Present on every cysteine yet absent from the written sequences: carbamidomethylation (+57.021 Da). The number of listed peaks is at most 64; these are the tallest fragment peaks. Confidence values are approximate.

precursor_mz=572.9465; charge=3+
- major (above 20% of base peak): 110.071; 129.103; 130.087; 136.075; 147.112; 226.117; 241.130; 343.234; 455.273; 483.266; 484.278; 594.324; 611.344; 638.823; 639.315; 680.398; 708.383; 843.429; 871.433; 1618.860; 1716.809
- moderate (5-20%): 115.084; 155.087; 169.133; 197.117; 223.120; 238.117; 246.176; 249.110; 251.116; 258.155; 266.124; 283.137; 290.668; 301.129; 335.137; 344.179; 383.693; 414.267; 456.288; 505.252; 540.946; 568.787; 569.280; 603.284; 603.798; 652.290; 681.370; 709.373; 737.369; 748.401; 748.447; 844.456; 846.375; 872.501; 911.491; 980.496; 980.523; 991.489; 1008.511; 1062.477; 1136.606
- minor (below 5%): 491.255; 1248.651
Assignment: TRGPAPQYHQS[+79.9663]APVK
ID confidence: very strong
Modified residues: phosphorylation on S11
Explained intensity: 59%
Cleavages seen: 11 of 14
Residues whose order the peaks leave open: T1-R2, G3-A5
Explained peaks: 110.07 (immonium H), 129.10 (y(1)-18), 130.09 (y(1)-17), 136.08 (immonium Y), 147.11 (y(1)), 226.12 (internal PQ), 241.13 (b(2)-17), 246.18 (y(2)), 258.16 (b(2)), 266.12 (internal HQ), 290.67 (b(6)(2+)), 301.13 (internal YH), 343.23 (y(3)), 414.27 (y(4)), 455.27 (a(5)), 483.27 (b(5)), 568.79 (b(10)(2+)), 603.28 (b(11)-98(2+)), 611.34 (y(6)-98), 638.82 (b(12)-98(2+)), 652.29 (b(11)(2+)), 708.38 (b(7)), 748.40 (y(7)-98), 846.38 (y(7)), 871.43 (b(8)), 911.49 (y(8)-98), 991.49 (b(9)-17), 1008.51 (b(9)), 1136.61 (y(10)-98), 1716.81 (precursor)

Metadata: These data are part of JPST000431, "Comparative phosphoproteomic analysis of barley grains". Experimental condition: organism: Hordeum vulgare; material: seed embryo; extract: phosphopeptide enrichment (HAMMOC). The digesting enzyme was trypsin. Data acquired on TripleTOF 5600.